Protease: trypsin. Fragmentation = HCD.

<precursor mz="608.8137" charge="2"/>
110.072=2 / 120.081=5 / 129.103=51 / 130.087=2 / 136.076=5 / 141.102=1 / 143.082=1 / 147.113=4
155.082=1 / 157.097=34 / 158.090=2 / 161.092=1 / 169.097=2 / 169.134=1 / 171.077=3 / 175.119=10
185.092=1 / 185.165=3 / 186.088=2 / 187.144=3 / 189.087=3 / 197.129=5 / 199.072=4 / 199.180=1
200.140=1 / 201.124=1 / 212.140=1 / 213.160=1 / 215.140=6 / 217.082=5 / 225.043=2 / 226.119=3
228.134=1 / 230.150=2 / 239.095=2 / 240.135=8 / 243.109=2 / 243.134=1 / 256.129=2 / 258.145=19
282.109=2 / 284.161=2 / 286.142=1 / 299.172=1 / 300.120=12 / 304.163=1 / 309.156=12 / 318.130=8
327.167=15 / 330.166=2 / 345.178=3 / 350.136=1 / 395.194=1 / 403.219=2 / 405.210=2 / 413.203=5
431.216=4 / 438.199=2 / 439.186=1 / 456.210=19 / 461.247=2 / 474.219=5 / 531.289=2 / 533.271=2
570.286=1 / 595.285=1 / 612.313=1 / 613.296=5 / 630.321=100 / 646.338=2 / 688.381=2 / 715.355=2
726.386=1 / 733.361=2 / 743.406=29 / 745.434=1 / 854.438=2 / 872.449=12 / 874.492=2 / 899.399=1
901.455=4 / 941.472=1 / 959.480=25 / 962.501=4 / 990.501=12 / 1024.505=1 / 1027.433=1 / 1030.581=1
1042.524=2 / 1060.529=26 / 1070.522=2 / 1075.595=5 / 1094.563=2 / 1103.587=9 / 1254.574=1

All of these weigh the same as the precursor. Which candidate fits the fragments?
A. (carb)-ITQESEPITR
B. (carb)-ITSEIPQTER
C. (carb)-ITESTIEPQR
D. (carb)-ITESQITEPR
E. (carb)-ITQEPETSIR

B = (carb)-ITSEIPQTER. Per candidate, the matched b and y ions number 7 for A, 13 for B, 8 for C, 9 for D and 6 for E.

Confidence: 99%
Ions assigned:
129.103	a1
157.097	b1
158.090	y1-NH3
161.092	int TS-CO
171.077	int TS-H2O
175.119	y1
189.087	int TS
199.072	int SE-H2O
215.140	int EI-CO
217.082	int SE
226.119	int PQ
230.150	a2
240.135	b2-H2O
243.134	int EI
258.145	b2
300.120	int TSE-H2O
304.163	y2
318.130	int TSE
327.167	b3-H2O
330.166	int SEI
345.178	b3
405.210	y3
431.216	int TSEI
456.210	b4-H2O
474.219	b4
533.271	y4
612.313	y5-H2O
613.296	y5-NH3
630.321	y5
726.386	y6-NH3
743.406	y6
854.438	y7-H2O
872.449	y7
941.472	y8-H2O
959.480	y8
1024.505	b9-H2O
1060.529	y9